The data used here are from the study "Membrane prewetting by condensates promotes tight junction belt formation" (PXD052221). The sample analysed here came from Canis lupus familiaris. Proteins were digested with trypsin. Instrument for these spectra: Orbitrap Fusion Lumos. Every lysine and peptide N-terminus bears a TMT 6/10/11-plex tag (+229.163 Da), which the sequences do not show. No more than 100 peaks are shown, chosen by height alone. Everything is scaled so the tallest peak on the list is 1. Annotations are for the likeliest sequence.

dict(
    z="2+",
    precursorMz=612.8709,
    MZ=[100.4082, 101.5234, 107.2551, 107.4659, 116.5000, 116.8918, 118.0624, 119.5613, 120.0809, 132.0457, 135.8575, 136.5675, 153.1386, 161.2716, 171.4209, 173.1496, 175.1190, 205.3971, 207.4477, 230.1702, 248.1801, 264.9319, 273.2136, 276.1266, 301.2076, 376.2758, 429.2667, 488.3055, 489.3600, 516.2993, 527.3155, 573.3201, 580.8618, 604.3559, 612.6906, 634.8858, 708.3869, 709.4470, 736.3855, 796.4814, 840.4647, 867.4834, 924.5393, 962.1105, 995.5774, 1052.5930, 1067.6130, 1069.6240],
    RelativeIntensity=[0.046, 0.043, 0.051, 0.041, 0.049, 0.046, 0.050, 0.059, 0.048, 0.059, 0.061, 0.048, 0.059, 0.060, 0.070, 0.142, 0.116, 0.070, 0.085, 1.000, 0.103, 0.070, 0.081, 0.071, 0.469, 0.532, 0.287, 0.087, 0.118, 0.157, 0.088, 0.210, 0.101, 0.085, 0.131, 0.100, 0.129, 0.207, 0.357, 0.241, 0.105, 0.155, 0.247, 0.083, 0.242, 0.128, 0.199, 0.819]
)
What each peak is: 230.1702 -> intact tag, 376.2758 -> y1+, 301.2076 -> b1+, 736.3855 -> b5+, 429.2667 -> b2+, 924.5393 -> y6+, 796.4814 -> y5+, 573.3201 -> b4+, 709.4470 -> y4+, 516.2993 -> b3+, 708.3869 -> a5+, 489.3600 -> y2+, 488.3055 -> a3+, 604.3559 -> precursor-NH3++, 273.2136 -> a1+
Possible peptides:
  AQSGYLK	0.99
Formula: C50[13C]8H95N11[15N]2O15; Matched intensity: 54%; Cleavages seen: 6 of 6; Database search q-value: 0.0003; Taxon: Canis lupus; Order not fixed by the main ion series: none